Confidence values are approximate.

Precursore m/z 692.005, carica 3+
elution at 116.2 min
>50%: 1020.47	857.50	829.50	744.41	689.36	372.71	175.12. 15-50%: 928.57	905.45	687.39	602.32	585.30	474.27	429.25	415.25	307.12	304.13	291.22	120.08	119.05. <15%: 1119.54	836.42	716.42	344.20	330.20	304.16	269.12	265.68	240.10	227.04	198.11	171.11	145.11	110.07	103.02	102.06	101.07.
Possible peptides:
1) [iTRAQ4plex]-RVGTEGLVDS[Phospho]FSQGLER (98%)
PTMs: an iTRAQ 4-plex tag on the N-terminus and phosphorylation on S10
Calculated mass: 2073.0014 Da
Intensity explained: 77%
Bonds covered: 9 of 16
Source protein: Serine/threonine-protein phosphatase 6 regulatory subunit 2 (Ppp6r2, Q8R3Q2)
Location: 280-296
Protein's organism: Mus musculus
Peak labels: immonium Q at 101.07, immonium E at 102.06, immonium F at 120.08, intact tag at 145.11, internal GL at 171.11, y1 at 175.12, y2 at 304.16, b5²⁺ at 344.20, b6²⁺ at 372.71, b7²⁺ at 429.25, y4 at 474.27, y5-NH3 at 585.30, y5 at 602.32, b5 at 687.39, y6 at 689.36, a6 at 716.42, b6 at 744.41, a7 at 829.50, y7 at 836.42, b7 at 857.50, y8-H3PO4 at 905.45, y9-H3PO4 at 1020.47, y10-H3PO4 at 1119.54

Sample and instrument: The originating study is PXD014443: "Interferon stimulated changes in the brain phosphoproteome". Source organism: Mus musculus. Sample details: material: primary astrocytes; extract: singly phosphorylated peptides; fraction: 2. Cleavage enzyme: trypsin. Instrument of acquisition: Q Exactive.